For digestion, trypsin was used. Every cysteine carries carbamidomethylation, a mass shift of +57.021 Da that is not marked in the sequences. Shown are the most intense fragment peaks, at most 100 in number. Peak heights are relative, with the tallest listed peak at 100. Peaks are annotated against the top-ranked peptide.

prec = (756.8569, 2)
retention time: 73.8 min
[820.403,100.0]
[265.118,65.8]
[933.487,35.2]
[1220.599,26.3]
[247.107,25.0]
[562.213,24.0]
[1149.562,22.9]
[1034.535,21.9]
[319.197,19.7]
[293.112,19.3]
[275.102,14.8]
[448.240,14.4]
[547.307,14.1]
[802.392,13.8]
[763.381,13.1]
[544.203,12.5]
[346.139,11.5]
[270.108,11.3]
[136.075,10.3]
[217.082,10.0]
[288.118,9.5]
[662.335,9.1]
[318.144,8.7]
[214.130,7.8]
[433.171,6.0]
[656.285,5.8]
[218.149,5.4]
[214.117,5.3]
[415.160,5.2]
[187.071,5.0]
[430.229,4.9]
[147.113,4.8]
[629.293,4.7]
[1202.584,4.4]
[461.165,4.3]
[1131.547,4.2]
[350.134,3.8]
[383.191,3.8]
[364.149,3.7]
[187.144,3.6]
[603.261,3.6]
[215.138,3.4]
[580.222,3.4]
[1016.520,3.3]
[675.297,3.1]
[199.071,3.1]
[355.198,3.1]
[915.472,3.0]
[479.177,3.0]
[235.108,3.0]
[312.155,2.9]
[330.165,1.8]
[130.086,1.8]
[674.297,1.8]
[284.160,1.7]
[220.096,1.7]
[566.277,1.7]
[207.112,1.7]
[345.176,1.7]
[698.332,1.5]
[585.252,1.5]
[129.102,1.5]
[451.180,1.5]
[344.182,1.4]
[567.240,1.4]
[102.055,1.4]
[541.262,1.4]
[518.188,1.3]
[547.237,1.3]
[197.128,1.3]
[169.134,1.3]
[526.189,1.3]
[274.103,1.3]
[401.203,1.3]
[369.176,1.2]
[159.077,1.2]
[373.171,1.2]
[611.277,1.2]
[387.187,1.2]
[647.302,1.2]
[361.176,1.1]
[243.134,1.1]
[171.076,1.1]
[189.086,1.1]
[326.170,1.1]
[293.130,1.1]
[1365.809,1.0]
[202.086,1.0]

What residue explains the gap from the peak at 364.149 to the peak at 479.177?
Difference 115.028, in line with aspartate (D) (residue mass 115.027).

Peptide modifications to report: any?
None.

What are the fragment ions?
[(147.113, "y1 +K"), (218.149, "y2 +A"), (319.197, "y3 +T"), (448.240, "y4 +E"), (547.307, "y5 +V"), (662.335, "y6 +D"), (763.381, "y7 +T"), (820.403, "y8 +G"), (933.487, "y9 +L"), (1034.535, "y10 +T"), (1149.562, "y11 +D"), (1220.599, "y12 +A"), (293.112, "b2 +EY"), (364.149, "b3 +A"), (479.177, "b4 +D"), (580.222, "b5 +T"), (129.102, "y1-18"), (130.086, "y1-17"), (430.229, "y4-18"), (802.392, "y8-18"), (915.472, "y9-18"), (1016.520, "y10-18"), (1131.547, "y11-18"), (566.277, "y11-18(2+)"), (1202.584, "y12-18"), (275.102, "b2-18"), (346.139, "b3-18"), (461.165, "b4-18"), (562.213, "b5-18"), (675.297, "b6-18"), (102.055, "a1"), (265.118, "a2"), (451.180, "a4"), (159.077, "int(GT)"), (187.071, "int(AD)"), (187.144, "int(TL-28)"), (189.086, "int(DT-28)"), (197.128, "int(TL-18)"), (199.071, "int(DT-18)"), (207.112, "int(YA-28)"), (215.138, "int(TL)"), (217.082, "int(DT)"), (235.108, "int(YA)"), (270.108, "int(ADT-18)"), (274.103, "int(GTD)"), (288.118, "int(ADT)"), (312.155, "int(DTL-18)"), (330.165, "int(DTL)"), (350.134, "int(YAD)"), (373.171, "int(GTDV)"), (387.187, "int(DTLG)"), (401.203, "int(ADTL)"), (136.075, "imm(Y)")]

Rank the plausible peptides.
EYADTLGTDVETAK
Est. probability: 99%

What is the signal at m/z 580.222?
The peak at m/z 580.222 is the ion b5, which here means the first 5 residues (EYADT), charge 1+.